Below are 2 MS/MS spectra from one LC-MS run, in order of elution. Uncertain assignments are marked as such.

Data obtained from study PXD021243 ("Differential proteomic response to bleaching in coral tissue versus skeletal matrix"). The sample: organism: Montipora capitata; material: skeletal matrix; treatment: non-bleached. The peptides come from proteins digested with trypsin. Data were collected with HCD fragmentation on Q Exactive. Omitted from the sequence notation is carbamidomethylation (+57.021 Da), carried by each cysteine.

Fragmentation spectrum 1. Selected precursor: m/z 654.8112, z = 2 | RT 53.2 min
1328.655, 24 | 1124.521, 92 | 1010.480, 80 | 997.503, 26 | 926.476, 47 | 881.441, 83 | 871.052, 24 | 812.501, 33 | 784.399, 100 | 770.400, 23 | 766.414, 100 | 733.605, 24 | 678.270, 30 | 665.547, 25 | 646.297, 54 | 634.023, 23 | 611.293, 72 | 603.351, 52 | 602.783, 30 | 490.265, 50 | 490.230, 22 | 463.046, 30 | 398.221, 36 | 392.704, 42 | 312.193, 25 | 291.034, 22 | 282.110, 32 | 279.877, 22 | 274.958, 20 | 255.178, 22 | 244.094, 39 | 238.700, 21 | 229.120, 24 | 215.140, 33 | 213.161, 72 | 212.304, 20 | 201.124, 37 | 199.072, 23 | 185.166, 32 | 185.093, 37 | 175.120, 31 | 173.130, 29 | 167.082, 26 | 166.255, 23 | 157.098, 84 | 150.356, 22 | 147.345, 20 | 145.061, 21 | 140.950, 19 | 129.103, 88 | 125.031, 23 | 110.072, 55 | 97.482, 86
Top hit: SPNEDYIEVSR
How sure: near certain, 99%
Molecular formula: C55H85N15O22
Calculated monoisotopic mass: 1307.5994 Da
Share of listed intensity explained: 39%
Labelled peaks:
157.10: a(2)
167.08: b(2)-H2O
175.12: y(1)
185.09: b(2)
282.11: b(3)-NH3
490.27: y(4)
602.78: y(10)-NH3^2+
603.35: y(5)
611.29: y(10)^2+
646.30: precursor-NH3^2+
766.41: y(6)
881.44: y(7)
1010.48: y(8)
1124.52: y(9)

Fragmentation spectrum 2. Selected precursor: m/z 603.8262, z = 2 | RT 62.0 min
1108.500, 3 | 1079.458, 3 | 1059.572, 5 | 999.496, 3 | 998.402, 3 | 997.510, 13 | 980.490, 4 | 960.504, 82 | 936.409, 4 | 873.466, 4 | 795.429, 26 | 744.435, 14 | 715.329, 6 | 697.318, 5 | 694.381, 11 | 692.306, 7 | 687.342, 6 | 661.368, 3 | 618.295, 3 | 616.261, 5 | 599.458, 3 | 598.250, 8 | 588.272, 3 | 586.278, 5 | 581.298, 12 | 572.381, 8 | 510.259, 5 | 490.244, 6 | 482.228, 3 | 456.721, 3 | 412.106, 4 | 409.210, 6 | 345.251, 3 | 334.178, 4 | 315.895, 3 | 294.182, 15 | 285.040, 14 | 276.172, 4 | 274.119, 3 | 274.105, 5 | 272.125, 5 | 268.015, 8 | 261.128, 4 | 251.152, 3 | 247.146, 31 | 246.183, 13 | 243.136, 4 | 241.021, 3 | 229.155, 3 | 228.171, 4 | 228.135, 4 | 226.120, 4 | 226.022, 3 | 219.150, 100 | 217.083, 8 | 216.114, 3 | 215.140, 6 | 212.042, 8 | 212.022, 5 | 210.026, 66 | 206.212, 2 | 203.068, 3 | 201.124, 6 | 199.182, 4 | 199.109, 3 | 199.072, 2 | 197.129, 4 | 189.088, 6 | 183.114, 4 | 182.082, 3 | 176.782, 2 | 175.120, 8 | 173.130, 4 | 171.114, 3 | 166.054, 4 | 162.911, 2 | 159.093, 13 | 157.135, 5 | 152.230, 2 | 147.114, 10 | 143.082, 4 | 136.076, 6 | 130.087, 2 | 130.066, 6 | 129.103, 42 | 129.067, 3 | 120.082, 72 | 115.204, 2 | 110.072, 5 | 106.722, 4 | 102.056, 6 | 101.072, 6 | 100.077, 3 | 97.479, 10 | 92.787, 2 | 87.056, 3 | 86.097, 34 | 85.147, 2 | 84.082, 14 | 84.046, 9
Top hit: no peptide assigned